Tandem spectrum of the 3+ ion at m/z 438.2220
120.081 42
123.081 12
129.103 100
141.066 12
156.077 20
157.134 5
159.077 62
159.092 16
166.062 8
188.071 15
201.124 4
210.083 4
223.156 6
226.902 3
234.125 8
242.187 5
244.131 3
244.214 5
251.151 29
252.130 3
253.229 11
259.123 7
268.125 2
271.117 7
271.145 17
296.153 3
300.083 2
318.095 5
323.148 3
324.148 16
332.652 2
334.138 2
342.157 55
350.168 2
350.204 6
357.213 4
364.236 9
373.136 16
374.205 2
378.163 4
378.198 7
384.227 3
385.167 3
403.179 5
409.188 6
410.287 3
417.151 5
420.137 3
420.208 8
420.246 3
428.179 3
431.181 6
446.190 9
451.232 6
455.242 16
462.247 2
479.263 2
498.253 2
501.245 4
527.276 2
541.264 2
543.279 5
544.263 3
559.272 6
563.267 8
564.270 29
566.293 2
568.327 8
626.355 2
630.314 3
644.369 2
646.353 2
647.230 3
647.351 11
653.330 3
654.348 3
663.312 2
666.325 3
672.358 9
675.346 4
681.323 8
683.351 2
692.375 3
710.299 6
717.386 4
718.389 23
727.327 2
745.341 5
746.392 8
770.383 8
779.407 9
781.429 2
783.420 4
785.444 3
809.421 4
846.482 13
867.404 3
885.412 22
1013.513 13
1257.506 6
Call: DALKDSDLLHW, probability 99%
Mods: none
Elemental formula: C59H89N15O19
Theoretical neutral mass: 1311.6459 Da
Precursor error: -1.3 ppm
Share of listed intensity explained: 31%
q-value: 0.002
Protein's organism: Homo sapiens
Neutral mass: 1311.644 Da
Ions assigned: {"159.08": "a(2)", "342.16": "y(2)", "885.41": "y(7)", "455.24": "y(3)", "324.15": "y(2)-18", "159.09": "imm W", "1013.51": "y(8)", "446.19": "internal KDSD", "364.24": "internal LLH", "568.33": "y(4)", "770.38": "y(6)", "431.18": "internal DSDL", "745.34": "b(7)", "543.28": "b(5)", "318.10": "internal DSD", "357.21": "internal LKD", "630.31": "b(6)", "867.40": "y(7)-18", "683.35": "y(5)", "727.33": "b(7)-18", "498.25": "y(8)-18(2+)", "300.08": "internal DSD-18", "479.26": "internal DLLH"}

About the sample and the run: The sample was prepared from Homo sapiens. Sample details: material: lung tumor tissue; clinical group: non-small cell lung carcinoma; extract: MHC class I immunoprecipitation (W6/32), eluted peptides. Keep in mind that nobody digested this sample with a protease before measuring it. MS instrument: orbitrap.